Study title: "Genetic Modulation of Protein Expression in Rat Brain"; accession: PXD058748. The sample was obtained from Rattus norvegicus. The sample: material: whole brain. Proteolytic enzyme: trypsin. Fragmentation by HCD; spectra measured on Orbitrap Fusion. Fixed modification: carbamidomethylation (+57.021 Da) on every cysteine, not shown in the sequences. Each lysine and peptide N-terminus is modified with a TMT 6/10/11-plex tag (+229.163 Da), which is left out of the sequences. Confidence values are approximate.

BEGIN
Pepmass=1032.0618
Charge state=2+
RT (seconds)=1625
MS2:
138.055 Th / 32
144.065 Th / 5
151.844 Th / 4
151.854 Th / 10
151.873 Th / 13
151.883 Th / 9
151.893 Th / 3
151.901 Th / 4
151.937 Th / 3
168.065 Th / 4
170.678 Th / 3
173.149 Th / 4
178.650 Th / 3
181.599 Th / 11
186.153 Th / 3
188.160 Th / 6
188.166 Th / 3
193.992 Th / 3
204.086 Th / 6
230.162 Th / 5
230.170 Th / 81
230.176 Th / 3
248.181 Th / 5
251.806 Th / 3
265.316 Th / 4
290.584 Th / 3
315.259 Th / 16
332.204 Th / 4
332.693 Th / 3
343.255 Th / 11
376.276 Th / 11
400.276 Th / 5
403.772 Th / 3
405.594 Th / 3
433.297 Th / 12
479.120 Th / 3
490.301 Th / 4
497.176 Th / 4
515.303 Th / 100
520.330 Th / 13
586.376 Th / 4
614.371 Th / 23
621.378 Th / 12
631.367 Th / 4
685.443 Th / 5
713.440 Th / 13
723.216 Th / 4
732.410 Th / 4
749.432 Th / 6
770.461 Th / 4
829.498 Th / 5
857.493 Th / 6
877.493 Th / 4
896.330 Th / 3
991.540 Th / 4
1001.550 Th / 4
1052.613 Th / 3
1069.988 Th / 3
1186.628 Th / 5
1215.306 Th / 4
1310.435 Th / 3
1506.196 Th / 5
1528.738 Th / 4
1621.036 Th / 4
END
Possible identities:
#1 IGDVVGSSGANQQTSGK | 0.99
Chemical formula: C80[13C]8H149N23[15N]2O31
Precursor mass error: +1.5 ppm
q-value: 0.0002
Residues the ladder does not order: S8-G9
Assignments:
| m/z | ion |
|---|---|
| 230.170 | cleaved tag |
| 315.259 | a(1) |
| 343.255 | b(1) |
| 376.276 | y(1) |
| 400.276 | b(2) |
| 433.297 | y(2) |
| 515.303 | b(3) |
| 520.330 | y(3) |
| 586.376 | a(4) |
| 614.371 | b(4) |
| 621.378 | y(4) |
| 685.443 | a(5) |
| 713.440 | b(5) |
| 732.410 | y(5)-NH3 |
| 749.432 | y(5) |
| 770.461 | b(6) |
| 829.498 | a(7) |
| 857.493 | b(7) |
| 877.493 | y(6) |
| 991.540 | y(7) |
| 1001.550 | b(9) |
| 1186.628 | b(11) |